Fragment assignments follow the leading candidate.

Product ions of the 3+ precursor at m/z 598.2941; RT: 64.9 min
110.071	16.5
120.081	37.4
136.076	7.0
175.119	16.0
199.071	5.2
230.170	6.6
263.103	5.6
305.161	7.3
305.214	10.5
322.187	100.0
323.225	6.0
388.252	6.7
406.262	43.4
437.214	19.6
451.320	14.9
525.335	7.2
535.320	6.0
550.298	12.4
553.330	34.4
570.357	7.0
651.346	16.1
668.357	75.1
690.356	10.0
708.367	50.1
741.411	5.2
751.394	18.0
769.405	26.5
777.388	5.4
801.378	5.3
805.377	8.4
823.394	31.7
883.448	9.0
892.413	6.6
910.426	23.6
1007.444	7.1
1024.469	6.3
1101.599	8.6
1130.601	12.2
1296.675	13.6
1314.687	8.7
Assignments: 175.119 is y1; 322.187 is y2; 437.214 is y3; 550.298 is y4; 651.346 is y5; 708.367 is y6; 823.394 is y7; 910.426 is y8; 1024.469 is y9; 406.262 is b1; 553.330 is b2; 668.357 is b3; 769.405 is b4; 883.448 is b5; 305.161 is y2-NH3; 690.356 is y6-H2O; 805.377 is y7-H2O; 892.413 is y8-H2O; 1007.444 is y9-NH3; 535.320 is b2-H2O; 751.394 is b4-H2O; 525.335 is a2; 741.411 is a4; 263.103 is int. FD; 120.081 is Imm-F; 305.214 is intact tag
Peptide call: [TMTpro]-TFDTNSDGTIDFR (0.99)
PTMs: a TMTpro tag on the N-terminus
Chemical formula: C71[13C]7H118N18[15N]2O28
Precursor mass error: +0.3 ppm
Intensity explained: 83%
Cleavages seen: 12 of 12
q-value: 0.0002
Measured neutral mass: 1791.860 Da

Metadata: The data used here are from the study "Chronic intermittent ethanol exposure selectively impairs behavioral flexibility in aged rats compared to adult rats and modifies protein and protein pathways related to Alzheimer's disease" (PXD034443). Sample: Rattus norvegicus. Sample conditions: material: hippocampus; time: young adult (8 weeks old at start); tmt mix: ethanol gavage and water gavage rats; fraction: 16. Enzymatic digestion was performed using trypsin. The data come from Q Exactive HF.